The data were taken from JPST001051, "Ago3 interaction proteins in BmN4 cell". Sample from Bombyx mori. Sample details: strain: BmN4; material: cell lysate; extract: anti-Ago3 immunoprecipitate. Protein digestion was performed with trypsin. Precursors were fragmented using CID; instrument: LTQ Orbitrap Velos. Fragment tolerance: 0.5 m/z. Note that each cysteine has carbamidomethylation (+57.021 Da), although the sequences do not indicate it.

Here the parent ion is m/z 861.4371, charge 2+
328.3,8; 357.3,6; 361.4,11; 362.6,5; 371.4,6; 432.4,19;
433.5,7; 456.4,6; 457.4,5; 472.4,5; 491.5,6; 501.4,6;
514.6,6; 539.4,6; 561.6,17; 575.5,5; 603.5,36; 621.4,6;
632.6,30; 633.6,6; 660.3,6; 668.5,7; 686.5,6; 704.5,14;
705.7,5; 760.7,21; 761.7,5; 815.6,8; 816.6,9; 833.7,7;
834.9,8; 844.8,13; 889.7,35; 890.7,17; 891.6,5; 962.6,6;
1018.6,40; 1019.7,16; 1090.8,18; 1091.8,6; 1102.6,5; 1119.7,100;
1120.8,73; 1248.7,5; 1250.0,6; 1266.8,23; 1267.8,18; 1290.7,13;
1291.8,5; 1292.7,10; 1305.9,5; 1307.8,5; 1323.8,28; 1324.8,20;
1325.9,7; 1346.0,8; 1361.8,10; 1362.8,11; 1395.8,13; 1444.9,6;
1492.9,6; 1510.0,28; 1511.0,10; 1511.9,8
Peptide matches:
1) IVDAGFTEEQAEATLK (firm)
Modifications: none; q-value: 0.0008; Residues the ladder does not order: I1-V2, T14-K16
Labelled peaks: y3 +TLK at 361.4, y4 +A at 432.4, y5 +E at 561.6, y6 +A at 632.6, y7 +Q at 760.7, y8 +E at 889.7, y9 +E at 1018.6, y10 +T at 1119.7, y11 +F at 1266.8, y12 +G at 1323.8, y14 +DA at 1510.0, b3 +IVD at 328.3, b5 +AG at 456.4, b6 +F at 603.5, b7 +T at 704.5, b8 +E at 833.7, b9 +E at 962.6, b10 +Q at 1090.8, b12 +AE at 1290.7, b13 +A at 1361.8, y11-H2O at 1248.7, y12-H2O at 1305.9, y14-NH3 at 1492.9, b7-H2O at 686.5, b8-H2O at 815.6, b8-NH3 at 816.6, b14-H2O at 1444.9, a4 at 371.4, a6 at 575.5, y4+i at 433.5, y6+i at 633.6, b7+i at 705.7, y7+i at 761.7, y8+i at 890.7, y9+i at 1019.7, b10+i at 1091.8, y10+i at 1120.8, y11+i at 1267.8, b12+i at 1291.8, y12+i at 1324.8, y14+i at 1511.0